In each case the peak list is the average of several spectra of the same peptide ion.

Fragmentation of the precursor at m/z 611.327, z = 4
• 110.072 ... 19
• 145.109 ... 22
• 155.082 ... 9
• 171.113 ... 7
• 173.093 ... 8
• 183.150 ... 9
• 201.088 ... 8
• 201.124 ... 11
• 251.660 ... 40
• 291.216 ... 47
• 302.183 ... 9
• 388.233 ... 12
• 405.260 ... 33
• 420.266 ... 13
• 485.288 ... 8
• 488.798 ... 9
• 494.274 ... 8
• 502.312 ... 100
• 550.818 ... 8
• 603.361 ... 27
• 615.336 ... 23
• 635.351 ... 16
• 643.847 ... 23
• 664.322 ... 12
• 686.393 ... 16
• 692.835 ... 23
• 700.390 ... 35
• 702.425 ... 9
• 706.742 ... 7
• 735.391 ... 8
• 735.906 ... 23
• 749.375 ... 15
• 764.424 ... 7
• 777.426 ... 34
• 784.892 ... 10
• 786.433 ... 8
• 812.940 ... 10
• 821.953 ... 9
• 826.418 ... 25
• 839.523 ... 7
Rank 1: (+144.10)-VSES(+79.97)EGK(+144.10)LEGLATAVTPNK(+144.10), probability 50%; (+144.10)-VS(+79.97)ESEGK(+144.10)LEGLATAVTPNK(+144.10), probability 45%
The doubt is over which residue is modified.
Assignments (top candidate): 145.109 is intact tag | 155.082 is AT-H2O internal | 171.113 is GL internal | 173.093 is AT internal | 201.124 is VT internal | 251.660 is y3 2+ | 291.216 is y1 | 302.183 is y4 2+ | 388.233 is y2-NH3 | 405.260 is y2 | 485.288 is y3-NH3 | 494.274 is b7-H3PO4 2+ | 502.312 is y3 | 550.818 is b8-H3PO4 2+ | 603.361 is y4 | 615.336 is b9-H3PO4 2+ | 643.847 is b10-H3PO4 2+ | 664.322 is b9 2+ | 692.835 is b10 2+ | 700.390 is b11-H3PO4 2+ | 702.425 is y5 | 735.906 is b12-H3PO4 2+ | 749.375 is b11 2+ | 784.892 is b12 2+ | 786.433 is b13-H3PO4 2+ | 821.953 is b14-H3PO4 2+ | 826.418 is b13-H2O 2+

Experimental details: This one is from Mus musculus. These are HCD spectra.